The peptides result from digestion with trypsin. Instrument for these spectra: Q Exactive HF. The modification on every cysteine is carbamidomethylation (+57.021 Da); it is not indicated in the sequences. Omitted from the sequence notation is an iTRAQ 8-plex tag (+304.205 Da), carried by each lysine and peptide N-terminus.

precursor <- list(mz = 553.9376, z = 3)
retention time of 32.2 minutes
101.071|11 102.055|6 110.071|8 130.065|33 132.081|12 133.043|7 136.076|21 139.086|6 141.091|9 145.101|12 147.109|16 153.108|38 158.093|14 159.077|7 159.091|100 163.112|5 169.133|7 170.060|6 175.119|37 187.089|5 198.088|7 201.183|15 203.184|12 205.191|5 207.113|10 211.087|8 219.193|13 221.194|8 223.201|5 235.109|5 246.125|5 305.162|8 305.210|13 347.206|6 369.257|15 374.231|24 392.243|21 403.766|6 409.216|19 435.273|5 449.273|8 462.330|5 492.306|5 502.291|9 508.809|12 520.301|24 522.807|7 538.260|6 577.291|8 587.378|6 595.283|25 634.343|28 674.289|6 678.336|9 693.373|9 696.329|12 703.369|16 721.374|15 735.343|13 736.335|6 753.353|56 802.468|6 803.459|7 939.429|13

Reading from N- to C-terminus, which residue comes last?
Arginine (R)

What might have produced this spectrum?
SQNSWGTGESFR
Est. probability: 0.99

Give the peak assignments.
[(101.071, "imm Q"), (102.055, "imm E"), (158.093, "y1-NH3"), (159.077, "GT internal"), (159.091, "imm W"), (175.119, "y1"), (207.113, "SF-CO internal"), (235.109, "SF internal"), (305.162, "y2-NH3"), (305.210, "intact tag"), (392.243, "b1"), (409.216, "y3"), (492.306, "a2"), (502.291, "b2-H2O"), (520.301, "b2"), (538.260, "y4"), (595.283, "y5"), (634.343, "b3"), (696.329, "y6"), (703.369, "b4-H2O"), (721.374, "b4"), (735.343, "y7-H2O"), (753.353, "y7"), (939.429, "y8")]

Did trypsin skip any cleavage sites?
No.